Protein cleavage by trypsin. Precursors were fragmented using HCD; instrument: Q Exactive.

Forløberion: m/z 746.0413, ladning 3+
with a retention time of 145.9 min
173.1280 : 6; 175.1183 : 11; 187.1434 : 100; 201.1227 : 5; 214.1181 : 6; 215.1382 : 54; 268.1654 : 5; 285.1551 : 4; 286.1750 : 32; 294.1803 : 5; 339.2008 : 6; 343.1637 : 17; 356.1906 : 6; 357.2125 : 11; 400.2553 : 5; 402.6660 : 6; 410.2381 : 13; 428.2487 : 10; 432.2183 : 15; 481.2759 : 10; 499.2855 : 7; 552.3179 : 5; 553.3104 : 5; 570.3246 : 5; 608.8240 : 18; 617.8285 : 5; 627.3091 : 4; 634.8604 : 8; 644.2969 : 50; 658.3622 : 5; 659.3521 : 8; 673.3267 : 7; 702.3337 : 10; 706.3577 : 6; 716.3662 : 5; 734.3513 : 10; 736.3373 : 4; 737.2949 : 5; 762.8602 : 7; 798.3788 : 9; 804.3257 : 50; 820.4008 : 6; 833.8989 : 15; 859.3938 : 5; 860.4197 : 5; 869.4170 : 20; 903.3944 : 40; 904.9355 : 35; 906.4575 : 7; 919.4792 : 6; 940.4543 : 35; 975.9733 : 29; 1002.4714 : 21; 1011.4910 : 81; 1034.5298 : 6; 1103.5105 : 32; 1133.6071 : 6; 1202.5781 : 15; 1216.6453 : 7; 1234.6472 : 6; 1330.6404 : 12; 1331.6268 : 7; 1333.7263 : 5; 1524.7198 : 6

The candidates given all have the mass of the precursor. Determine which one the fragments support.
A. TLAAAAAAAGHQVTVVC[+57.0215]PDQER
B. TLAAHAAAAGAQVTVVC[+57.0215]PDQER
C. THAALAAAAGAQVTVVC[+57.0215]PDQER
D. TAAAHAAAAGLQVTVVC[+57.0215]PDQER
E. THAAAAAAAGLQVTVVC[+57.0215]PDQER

A
The b and y ion matches total 31 for A, 21 for B, 15 for C, 15 for D and 15 for E.

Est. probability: 0.99
Peak labels: 173.1280 [int(VT-28)]; 175.1183 [y1]; 187.1434 [a2]; 201.1227 [int(VT)]; 214.1181 [int(AAA)]; 215.1382 [b2]; 268.1654 [b3-18]; 285.1551 [int(AAAA)]; 286.1750 [b3]; 339.2008 [b4-18]; 357.2125 [b4]; 400.2553 [a5]; 402.6660 [y6^2+]; 410.2381 [b5-18]; 428.2487 [b5]; 432.2183 [y3]; 481.2759 [b6-18]; 499.2855 [b6]; 570.3246 [b7]; 608.8240 [b14-18^2+]; 617.8285 [b14^2+]; 644.2969 [y5]; 658.3622 [b15-18^2+]; 734.3513 [y12^2+]; 762.8602 [y13^2+]; 798.3788 [y14^2+]; 804.3257 [y6]; 833.8989 [y15^2+]; 860.4197 [y16-18^2+]; 869.4170 [y16^2+]; 903.3944 [y7]; 904.9355 [y17^2+]; 940.4543 [y18^2+]; 975.9733 [y19^2+]; 1002.4714 [y8]; 1011.4910 [y20^2+]; 1034.5298 [b12]; 1103.5105 [y9]; 1133.6071 [b13]; 1202.5781 [y10]; 1216.6453 [b14-18]; 1234.6472 [b14]; 1330.6404 [y11]; 1333.7263 [b15]; 1524.7198 [y13]